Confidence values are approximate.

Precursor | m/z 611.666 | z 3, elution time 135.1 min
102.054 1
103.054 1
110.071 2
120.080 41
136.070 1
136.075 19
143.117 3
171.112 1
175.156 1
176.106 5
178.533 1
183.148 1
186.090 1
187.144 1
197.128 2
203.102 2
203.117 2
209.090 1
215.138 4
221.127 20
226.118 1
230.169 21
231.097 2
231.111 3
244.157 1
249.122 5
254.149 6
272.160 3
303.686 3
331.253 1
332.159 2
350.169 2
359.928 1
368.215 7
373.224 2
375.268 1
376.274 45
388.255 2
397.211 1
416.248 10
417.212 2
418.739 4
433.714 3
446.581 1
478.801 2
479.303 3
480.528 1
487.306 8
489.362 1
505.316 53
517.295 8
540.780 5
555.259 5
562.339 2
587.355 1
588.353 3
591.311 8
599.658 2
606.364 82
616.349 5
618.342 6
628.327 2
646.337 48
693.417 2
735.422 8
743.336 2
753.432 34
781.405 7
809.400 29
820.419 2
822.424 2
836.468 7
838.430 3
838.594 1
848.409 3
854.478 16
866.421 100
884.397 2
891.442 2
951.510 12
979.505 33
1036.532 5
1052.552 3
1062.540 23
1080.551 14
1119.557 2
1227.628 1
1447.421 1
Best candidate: [+229.1629]-WTEYGLTFTEK[+229.1629]
Confidence: near certain
PTMs: a TMT 6/10/11-plex tag on the N-terminus and a TMT 6/10/11-plex tag on K11
Backbone bonds with an ion: 10 of 10
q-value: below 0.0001
Protein: Non-selective voltage-gated ion channel VDAC1 (VDAC2, A0ABI8A0Q6)
Species: Felis catus
Observed mass: 1831.976 Da
Fragment annotation:
- immonium E, 102.054
- immonium F, 120.080
- immonium Y, 136.075
- internal GL-CO, 143.117
- internal GL, 171.112
- internal LT-CO, 187.144
- internal LT-H2O, 197.128
- internal TE-CO, 203.102
- internal LT, 215.138
- internal TF-CO, 221.127
- tag ion, 230.169
- internal TE, 231.097
- internal TF-H2O, 231.111
- y2-H2O++, 244.157
- internal TF, 249.122
- internal GLT-H2O, 254.149
- internal GLT, 272.160
- y3++, 303.686
- internal TFT-H2O, 332.159
- internal TFT, 350.169
- y4-H2O++, 368.215
- y1, 376.274
- a1, 388.255
- b1, 416.248
- y5-H2O++, 418.739
- y2-H2O, 487.306
- y2, 505.316
- b2, 517.295
- y3-H2O, 588.353
- y3, 606.364
- a3, 618.342
- b3-H2O, 628.327
- b3, 646.337
- y4-H2O, 735.422
- y4, 753.432
- a4, 781.405
- b4, 809.400
- y5-H2O, 836.468
- a5, 838.430
- b5-H2O, 848.409
- y5, 854.478
- b5, 866.421
- a6, 951.510
- b6, 979.505
- a7, 1052.552
- b7-H2O, 1062.540
- b7, 1080.551
- b8, 1227.628

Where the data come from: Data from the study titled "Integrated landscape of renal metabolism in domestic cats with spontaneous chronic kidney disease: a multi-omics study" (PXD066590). The sample comes from Felis catus. Experimental condition: material: kidney cortex. The digest was prepared with trypsin. Instrument: Orbitrap Fusion Lumos.